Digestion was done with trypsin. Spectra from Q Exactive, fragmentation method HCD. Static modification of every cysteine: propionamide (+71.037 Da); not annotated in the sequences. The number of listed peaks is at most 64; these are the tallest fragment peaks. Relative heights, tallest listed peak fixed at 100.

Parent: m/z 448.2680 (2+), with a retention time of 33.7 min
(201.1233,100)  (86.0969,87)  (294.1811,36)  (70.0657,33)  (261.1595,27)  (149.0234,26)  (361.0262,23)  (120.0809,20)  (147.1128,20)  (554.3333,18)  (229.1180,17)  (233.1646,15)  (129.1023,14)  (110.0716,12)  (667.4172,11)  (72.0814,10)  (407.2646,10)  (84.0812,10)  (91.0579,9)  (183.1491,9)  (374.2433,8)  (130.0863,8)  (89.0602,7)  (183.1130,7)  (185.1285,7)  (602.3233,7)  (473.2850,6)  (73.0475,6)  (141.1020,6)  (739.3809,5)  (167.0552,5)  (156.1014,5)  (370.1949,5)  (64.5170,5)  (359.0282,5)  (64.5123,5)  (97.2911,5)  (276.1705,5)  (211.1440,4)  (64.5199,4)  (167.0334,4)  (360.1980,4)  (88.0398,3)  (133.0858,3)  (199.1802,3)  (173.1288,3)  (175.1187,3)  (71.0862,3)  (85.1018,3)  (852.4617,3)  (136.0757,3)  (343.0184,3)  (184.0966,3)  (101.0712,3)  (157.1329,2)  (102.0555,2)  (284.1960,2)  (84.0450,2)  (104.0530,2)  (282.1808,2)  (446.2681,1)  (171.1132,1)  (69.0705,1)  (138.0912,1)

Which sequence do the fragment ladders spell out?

Neutral precursor mass: 894.521 Da, from m/z 448.2680 at charge 2+.

y ions read from the C-terminal end; the starting point is water plus a proton (19.018):
y1 147.1128: +128.0950 = K
y2 294.1811: +147.0683 = F
y3 407.2646: +113.0835 = L/I
y4 554.3333: +147.0687 = F
y5 667.4172: +113.0839 = L/I
What is left from the last y ion to MH+: 228.11 = perhaps D + L/I, or E + V, or M + P (order unknown)

What the steps support is <228.11>LFLFK; they leave the rest open. Leu and Ile weigh the same, so both are written L.

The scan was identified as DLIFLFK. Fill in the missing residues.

228.11: DL, 228.111 by calculation
The peptide's calculated mass is 894.521 Da.

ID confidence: 0.99
Marked peaks:
* 147.11 = y(1)
* 294.18 = y(2)
* 407.26 = y(3)
* 554.33 = y(4)
* 667.42 = y(5)
* 229.12 = b(2)
* 129.10 = y(1)-H2O
* 130.09 = y(1)-NH3
* 276.17 = y(2)-H2O
* 88.04 = a(1)
* 201.12 = a(2)
* 233.16 = internal IF-CO
* 261.16 = internal IF
* 374.24 = internal LIF
* 84.08 = K-NH3 immonium
* 86.10 = L/I immonium
* 120.08 = F immonium